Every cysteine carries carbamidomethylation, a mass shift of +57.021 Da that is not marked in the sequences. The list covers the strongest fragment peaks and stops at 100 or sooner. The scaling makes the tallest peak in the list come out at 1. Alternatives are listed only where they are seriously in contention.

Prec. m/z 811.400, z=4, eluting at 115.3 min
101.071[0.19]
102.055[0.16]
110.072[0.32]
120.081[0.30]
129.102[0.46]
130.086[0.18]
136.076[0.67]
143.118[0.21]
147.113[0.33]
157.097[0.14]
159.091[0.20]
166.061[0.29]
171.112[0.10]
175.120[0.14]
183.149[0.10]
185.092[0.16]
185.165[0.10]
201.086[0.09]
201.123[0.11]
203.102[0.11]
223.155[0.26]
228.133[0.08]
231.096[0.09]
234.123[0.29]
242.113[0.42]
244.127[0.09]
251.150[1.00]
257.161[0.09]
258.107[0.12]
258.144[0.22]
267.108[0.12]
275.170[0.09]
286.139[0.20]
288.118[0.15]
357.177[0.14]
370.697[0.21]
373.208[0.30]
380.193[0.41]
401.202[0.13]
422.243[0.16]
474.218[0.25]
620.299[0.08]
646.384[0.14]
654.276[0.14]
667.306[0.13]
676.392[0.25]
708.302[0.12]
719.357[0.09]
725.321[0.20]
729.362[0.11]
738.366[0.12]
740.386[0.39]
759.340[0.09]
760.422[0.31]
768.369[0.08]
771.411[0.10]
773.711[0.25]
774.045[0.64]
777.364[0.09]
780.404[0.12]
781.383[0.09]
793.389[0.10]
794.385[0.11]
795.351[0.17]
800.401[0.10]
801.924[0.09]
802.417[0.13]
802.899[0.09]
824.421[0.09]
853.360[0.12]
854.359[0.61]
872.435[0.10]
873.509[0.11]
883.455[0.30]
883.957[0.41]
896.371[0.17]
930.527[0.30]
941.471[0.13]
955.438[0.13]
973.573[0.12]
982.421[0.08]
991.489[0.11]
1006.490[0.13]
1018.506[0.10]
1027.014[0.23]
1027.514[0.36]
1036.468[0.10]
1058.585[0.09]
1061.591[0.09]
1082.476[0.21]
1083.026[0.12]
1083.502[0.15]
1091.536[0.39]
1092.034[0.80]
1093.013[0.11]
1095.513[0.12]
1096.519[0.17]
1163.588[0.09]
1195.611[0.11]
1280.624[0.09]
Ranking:
- [Gln->pyro-Glu]-QREEQAEPDGTEVADKAAYLQGLNSADLLK (0.90)
Modifications: cyclisation to pyroglutamate on the N-terminus
Formula: C138H220N38O52
Explained intensity: 21%
Cleavages seen: 10 of 29
Observed mass: 3241.571 Da
Order not shown by the fragments: Q1-Q5, P8-Y19, S25-L29
Matched peaks:
  136.076 immonium Y
  854.359 b7
  129.102 y1-18
  147.113 y1
  760.422 y7
  930.527 y9
  725.321 b6
  101.071 immonium Q
  130.086 y1-17
  102.055 immonium E
  654.276 b5
  646.384 y6
  708.302 b6-17
  1093.013 b20(2+)
  873.509 y8
  1036.468 b19(2+)
  1058.585 y10

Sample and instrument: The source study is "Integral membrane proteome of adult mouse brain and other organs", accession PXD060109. organism=Mus musculus. Sample details: genotype: wild type; material: skeletal muscle; extract: integral membrane fraction (carbonate-extracted); time: adult. Enzyme used for proteolysis: trypsin.